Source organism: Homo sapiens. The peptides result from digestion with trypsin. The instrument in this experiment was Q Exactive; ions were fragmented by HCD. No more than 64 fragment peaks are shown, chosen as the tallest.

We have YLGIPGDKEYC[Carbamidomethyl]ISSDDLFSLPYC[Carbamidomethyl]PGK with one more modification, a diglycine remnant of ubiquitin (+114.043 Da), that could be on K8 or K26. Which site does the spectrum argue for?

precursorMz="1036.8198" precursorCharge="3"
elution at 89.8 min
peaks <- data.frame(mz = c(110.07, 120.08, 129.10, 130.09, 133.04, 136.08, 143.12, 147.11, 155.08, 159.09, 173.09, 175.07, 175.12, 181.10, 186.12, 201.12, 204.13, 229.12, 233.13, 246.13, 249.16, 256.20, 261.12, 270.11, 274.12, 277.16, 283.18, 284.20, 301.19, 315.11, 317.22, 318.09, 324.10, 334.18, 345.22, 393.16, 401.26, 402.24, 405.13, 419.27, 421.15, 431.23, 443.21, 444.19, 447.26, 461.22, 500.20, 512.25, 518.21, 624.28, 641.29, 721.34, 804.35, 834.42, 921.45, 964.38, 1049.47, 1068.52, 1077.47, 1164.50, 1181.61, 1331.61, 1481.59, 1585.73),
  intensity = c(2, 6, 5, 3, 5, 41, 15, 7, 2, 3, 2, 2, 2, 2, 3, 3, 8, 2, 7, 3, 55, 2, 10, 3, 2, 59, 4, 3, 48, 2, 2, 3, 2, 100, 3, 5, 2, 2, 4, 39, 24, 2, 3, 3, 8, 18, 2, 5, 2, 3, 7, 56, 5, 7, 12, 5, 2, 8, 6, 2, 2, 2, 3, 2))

YLGIPGDK[GG]EYC[Carbamidomethyl]ISSDDLFSLPYC[Carbamidomethyl]PGK, modified at K8. y3 at 301.19, y4 at 461.22 and y6 at 721.34 will fit K8 but will not fit K26.

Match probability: 0.99
Labelled peaks:
120.08	Imm-F
129.10	y1-H2O
130.09	y1-NH3
133.04	Imm-C(cam)
136.08	Imm-Y
147.11	y1
155.08	int(PG)
175.07	int(SS)
186.12	y2-H2O
201.12	int(IS)
204.13	y2
229.12	int(DL)
233.13	int(PY-CO)
246.13	int(C[Carbamidomethyl]I-CO)
249.16	a2
261.12	int(PY)
270.11	int(PGD)
274.12	int(C[Carbamidomethyl]I)
277.16	b2
283.18	y3-H2O
284.20	int(LGI)
301.19	y3
315.11	int(C[Carbamidomethyl]PG)
318.09	int(SDD)
324.10	int(YC[Carbamidomethyl])
334.18	b3
405.13	int(SSDD)
419.27	a4
421.15	int(PYC[Carbamidomethyl])
443.21	y4-H2O
444.19	y4-NH3
447.26	b4
461.22	y4
512.25	int(PGDK[GG])
518.21	int(PYC[Carbamidomethyl]P)
624.28	y5
641.29	int(PGDK[GG]E)
721.34	y6
804.35	int(PGDK[GG]EY)
834.42	y7
921.45	y8
1068.52	y9
1181.61	y10
1331.61	y22(2+)
1585.73	y14